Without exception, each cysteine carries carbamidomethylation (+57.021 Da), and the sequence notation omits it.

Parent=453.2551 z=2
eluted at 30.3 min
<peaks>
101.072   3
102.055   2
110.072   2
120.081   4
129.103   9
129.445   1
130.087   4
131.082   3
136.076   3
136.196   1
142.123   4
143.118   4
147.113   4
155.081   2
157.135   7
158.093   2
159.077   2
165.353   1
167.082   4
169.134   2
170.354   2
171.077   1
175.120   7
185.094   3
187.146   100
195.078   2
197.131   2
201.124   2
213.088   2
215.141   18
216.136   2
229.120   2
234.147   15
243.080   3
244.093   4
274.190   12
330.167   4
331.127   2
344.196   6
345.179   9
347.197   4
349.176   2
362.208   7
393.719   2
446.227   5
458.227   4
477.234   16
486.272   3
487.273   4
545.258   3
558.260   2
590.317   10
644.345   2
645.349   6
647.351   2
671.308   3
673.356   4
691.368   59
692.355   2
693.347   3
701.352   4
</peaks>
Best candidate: TITLDQSK (0.99)
Modified residues: none | Chemical formula: C38H68N10O15 | Calculated mass: 904.4866 Da | Measured neutral mass: 904.496 Da | Stretches of unproven order: T1-I2
Interpreted peaks: 187.15 a2, 691.37 y6, 215.14 b2, 477.23 y4, 234.15 y2, 590.32 y5, 345.18 y3-NH3, 129.10 y1-H2O, 362.21 y3, 344.20 y3-H2O, 147.11 y1, 458.23 internal-TLDQ, 673.36 y6-H2O, 130.09 y1-NH3, 244.09 internal-DQ, 330.17 internal-TLD, 101.07 immonium Q, 201.12 internal-LD-CO, 331.13 internal-DQS, 216.14 y2-H2O, 229.12 internal-LD, 197.13 b2-H2O

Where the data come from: Proteolysis was carried out with trypsin. The spectra come from Orbitrap Fusion Lumos, and fragmentation was by HCD.